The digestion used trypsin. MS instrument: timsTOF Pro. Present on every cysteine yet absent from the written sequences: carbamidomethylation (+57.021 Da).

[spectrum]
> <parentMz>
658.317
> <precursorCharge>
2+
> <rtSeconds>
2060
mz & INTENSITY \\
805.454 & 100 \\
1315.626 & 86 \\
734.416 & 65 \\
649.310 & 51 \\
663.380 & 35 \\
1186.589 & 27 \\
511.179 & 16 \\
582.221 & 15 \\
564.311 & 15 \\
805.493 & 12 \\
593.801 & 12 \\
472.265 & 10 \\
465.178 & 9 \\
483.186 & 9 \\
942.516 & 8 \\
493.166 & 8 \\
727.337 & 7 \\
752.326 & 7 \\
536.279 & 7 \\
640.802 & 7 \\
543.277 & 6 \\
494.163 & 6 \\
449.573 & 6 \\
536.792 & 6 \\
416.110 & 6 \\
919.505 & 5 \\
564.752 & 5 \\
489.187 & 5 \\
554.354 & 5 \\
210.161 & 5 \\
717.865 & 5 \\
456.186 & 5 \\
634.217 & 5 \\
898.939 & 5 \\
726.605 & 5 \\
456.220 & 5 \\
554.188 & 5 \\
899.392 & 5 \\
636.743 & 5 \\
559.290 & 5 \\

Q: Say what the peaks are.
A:
mz,ion
564.311,y4
663.380,y5
734.416,y6
805.454,y7
942.516,y8
536.279,y9++
1186.589,y10
593.801,y10++
511.179,b4
582.221,b5
752.326,b7
899.392,b8
493.166,b4-H2O
483.186,a4
649.310,precursor-H2O++
1315.626,precursor

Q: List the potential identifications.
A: EDEHAAVFLER
Estimated probability: 99%
Other candidates: none in contention

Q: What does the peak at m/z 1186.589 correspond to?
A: The m/z 1186.589 peak is y10, meaning the last 10 residues (DEHAAVFLER), charge 1+.

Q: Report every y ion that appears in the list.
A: y4, y5, y6, y7, y8, y9 and y10.

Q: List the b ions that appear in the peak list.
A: b4, b5, b7 and b8.